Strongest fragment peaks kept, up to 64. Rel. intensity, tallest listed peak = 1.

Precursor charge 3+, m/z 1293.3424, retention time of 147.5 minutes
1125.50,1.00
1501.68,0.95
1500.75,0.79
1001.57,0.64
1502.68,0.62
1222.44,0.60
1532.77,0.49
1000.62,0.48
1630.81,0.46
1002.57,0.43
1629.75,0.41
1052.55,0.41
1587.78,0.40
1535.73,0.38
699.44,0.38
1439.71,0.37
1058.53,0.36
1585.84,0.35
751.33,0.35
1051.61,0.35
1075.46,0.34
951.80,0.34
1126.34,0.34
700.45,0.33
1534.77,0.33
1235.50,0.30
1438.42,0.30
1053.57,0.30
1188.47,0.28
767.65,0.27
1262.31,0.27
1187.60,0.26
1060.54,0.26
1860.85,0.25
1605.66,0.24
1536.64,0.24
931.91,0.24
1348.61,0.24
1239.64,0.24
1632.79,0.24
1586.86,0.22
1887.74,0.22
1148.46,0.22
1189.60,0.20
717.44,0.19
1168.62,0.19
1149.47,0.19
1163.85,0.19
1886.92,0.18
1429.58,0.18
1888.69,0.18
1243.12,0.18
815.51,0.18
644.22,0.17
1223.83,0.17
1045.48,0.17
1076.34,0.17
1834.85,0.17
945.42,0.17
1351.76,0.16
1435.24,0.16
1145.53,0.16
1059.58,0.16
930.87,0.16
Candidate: [TMT6plex]-TGTAASNLIEVFVDGQSVMVEPGTTVLQAC[Nethylmaleimide]EK[TMT6plex] (very likely, 90%)
Modified residues: a TMT 6/10/11-plex tag on the N-terminus, N-ethylmaleimide on C30 and a TMT 6/10/11-plex tag on K32
Chemical formula: C163[13C]8H279N39[15N]2O56S2
Monoisotopic mass: 3876.9895 Da
Error: +4.1 ppm
Explained intensity: 23%
Bonds covered: 8 of 31
From protein: NADH-ubiquinone oxidoreductase 75 kDa subunit, mitochondrial (Ndufs1, Q91VD9)
Order not shown by the fragments: T1-L8, V11-V13, D14-M19, P22-V26, L27-K32
Assignments:
1125.50,1.00 b20++
1501.68,0.95 unassigned
1500.75,0.79 y11
1001.57,0.64 unassigned
1502.68,0.62 unassigned
1222.44,0.60 unassigned
1532.77,0.49 b13
1000.62,0.48 unassigned
1630.81,0.46 b14-NH3
1002.57,0.43 unassigned
1629.75,0.41 y12
1052.55,0.41 unassigned
1587.78,0.40 unassigned
1535.73,0.38 unassigned
699.44,0.38 unassigned
1439.71,0.37 unassigned
1058.53,0.36 b9
1585.84,0.35 unassigned
751.33,0.35 unassigned
1051.61,0.35 unassigned
1075.46,0.34 b19++
951.80,0.34 unassigned
1126.34,0.34 unassigned
700.45,0.33 unassigned
1534.77,0.33 unassigned
1235.50,0.30 unassigned
1438.42,0.30 unassigned
1053.57,0.30 unassigned
1188.47,0.28 unassigned
767.65,0.27 unassigned
1262.31,0.27 unassigned
1187.60,0.26 b10
1060.54,0.26 unassigned
1860.85,0.25 unassigned
1605.66,0.24 unassigned
1536.64,0.24 unassigned
931.91,0.24 unassigned
1348.61,0.24 unassigned
1239.64,0.24 unassigned
1632.79,0.24 unassigned
1586.86,0.22 unassigned
1887.74,0.22 unassigned
1148.46,0.22 unassigned
1189.60,0.20 unassigned
717.44,0.19 unassigned
1168.62,0.19 unassigned
1149.47,0.19 unassigned
1163.85,0.19 unassigned
1886.92,0.18 unassigned
1429.58,0.18 unassigned
1888.69,0.18 unassigned
1243.12,0.18 unassigned
815.51,0.18 unassigned
644.22,0.17 unassigned
1223.83,0.17 unassigned
1045.48,0.17 y6
1076.34,0.17 unassigned
1834.85,0.17 unassigned
945.42,0.17 b8
1351.76,0.16 unassigned
1435.24,0.16 unassigned
1145.53,0.16 unassigned
1059.58,0.16 b9 isotope
930.87,0.16 unassigned

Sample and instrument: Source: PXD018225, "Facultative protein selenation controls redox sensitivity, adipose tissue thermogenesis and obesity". Material from Mus musculus was analysed. Proteins were cut into peptides with trypsin. For these measurements the instrument was LTQ Orbitrap Velos and fragmentation was done by CID. Expect fragment mass errors of up to 0.5 m/z.